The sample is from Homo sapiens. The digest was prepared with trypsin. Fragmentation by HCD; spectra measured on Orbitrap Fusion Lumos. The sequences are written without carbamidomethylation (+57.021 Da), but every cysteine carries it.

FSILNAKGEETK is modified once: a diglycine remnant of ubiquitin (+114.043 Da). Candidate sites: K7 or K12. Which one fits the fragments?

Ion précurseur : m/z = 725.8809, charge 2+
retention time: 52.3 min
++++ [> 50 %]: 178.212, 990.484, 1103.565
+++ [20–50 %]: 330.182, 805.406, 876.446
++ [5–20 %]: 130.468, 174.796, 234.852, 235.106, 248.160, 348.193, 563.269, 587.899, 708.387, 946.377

Ion evidence (y2 at 248.160 and y5 at 563.269) fits K7, not K12. Site assignment: K7 (FSILNAK(gg)GEETK).

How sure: firm
Peak assignments: 235.106: b2 | 248.160: y2 | 330.182: b3-18 | 348.193: b3 | 563.269: y5 | 805.406: y6 | 876.446: y7 | 990.484: y8 | 1103.565: y9